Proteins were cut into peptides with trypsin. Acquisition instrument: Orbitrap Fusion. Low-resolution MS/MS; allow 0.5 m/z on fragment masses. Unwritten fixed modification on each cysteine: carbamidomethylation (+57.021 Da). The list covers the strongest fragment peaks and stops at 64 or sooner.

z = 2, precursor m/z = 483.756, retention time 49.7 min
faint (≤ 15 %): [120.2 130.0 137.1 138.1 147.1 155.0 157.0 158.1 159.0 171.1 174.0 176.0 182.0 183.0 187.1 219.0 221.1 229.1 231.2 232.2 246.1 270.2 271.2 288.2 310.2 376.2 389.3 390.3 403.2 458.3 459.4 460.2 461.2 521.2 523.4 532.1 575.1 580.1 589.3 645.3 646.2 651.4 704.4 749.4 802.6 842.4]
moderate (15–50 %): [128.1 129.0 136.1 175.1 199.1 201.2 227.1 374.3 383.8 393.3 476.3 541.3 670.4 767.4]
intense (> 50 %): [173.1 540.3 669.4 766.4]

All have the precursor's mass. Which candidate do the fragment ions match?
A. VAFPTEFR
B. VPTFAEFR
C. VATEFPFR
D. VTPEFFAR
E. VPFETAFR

D, i.e. VTPEFFAR. b and y ions matched in the spectrum: 3 for A, 3 for B, 3 for C, 9 for D and 3 for E.

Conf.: near certain
Labelled peaks: [(175.1, "y1 +R"), (246.1, "y2 +A"), (393.3, "y3 +F"), (540.3, "y4 +F"), (669.4, "y5 +E"), (766.4, "y6 +P"), (383.8, "y6 2+"), (201.2, "b2 +VT"), (157.0, "y1-H2O"), (158.1, "y1-NH3"), (229.1, "y2-NH3"), (376.2, "y3-NH3"), (651.4, "y5-H2O"), (749.4, "y6-NH3"), (183.0, "b2-H2O"), (173.1, "a2"), (270.2, "a3"), (120.2, "immonium F"), (541.3, "y4 iso1"), (670.4, "y5 iso1"), (767.4, "y6 iso1")]